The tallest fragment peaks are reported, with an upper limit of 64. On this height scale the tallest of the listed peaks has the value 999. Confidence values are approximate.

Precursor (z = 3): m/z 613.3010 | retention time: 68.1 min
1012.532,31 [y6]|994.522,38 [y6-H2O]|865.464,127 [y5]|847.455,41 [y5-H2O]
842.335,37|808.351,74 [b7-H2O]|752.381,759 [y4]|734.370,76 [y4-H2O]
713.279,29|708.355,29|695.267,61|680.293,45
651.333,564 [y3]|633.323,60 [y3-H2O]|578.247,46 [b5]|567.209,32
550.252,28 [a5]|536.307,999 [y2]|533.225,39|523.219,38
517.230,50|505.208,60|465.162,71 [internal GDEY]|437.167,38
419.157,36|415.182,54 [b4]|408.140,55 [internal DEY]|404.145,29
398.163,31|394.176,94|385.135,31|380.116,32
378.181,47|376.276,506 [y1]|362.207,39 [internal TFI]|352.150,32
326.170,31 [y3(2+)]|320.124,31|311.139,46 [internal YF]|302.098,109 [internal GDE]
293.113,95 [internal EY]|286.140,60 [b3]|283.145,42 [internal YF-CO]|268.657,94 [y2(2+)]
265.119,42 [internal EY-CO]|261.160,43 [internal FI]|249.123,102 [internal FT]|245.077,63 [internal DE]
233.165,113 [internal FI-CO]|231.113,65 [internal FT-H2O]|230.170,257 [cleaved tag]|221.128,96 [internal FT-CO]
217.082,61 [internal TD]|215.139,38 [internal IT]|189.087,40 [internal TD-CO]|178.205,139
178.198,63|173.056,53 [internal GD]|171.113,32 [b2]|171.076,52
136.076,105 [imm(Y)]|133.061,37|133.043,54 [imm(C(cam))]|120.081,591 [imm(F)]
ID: IGDEYFTFITDC[Carbamidomethyl]K[TMT6plex]
Match confidence: 99%
Molecular formula: C81[13C]4H125N16[15N]O26S
Cleavages seen: 10 of 12
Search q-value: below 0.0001
Protein match: T-complex protein 1 subunit gamma (Cct3, P80318)
Organism: Mus musculus
Observed mass: 1836.881 Da
Order not shown by the fragments: I1-G2, F6-T7

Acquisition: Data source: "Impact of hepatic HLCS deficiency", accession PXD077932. Sample organism: Mus musculus. Sample details: run type: fraction series; material: liver; genotype: Hlcs floxed; time: 24 h fasted; tmt mix: eGFP-injected control and iCre-injected Hlcs liver knockout; fraction: 13. Protein digestion was performed with trypsin. Run on Orbitrap Fusion Lumos, fragmented with HCD.